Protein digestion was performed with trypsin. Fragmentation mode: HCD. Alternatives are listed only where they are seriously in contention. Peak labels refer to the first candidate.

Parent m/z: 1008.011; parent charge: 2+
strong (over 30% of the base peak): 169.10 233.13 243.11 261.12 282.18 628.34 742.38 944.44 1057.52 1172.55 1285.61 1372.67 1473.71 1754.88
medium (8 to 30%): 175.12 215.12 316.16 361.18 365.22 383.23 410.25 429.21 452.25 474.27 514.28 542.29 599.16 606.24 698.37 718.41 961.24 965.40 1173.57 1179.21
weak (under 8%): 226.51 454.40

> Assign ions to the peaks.
y7 (742.38) | y13 (1372.67) | y14 (1473.71) | y6 (628.34) | y11 (1172.55) | y9 (944.44) | a2 (233.13) | y10 (1057.52) | internal-PA (169.10) | b2-H2O (243.11) | internal-PAL (282.18) | y17 (1754.88) | b2 (261.12) | y3 (361.18) | b4 (429.21) | b5 (542.29) | internal-PALT (383.23) | y4 (474.27) | y1 (175.12)

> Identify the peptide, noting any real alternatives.
(ac)-AFPALTSLDLSDNPGLGER
Certainty: confident

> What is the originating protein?
Monocyte differentiation antigen CD14 (CD14, P08571), residues 192 to 210.

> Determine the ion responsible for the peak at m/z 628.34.
Identity of m/z 628.34: y6 - the last 6 residues (PGLGER), charge 1+.

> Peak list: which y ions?
y1, y3, y4, y6, y7, y9, y10, y11, y13, y14 and y17.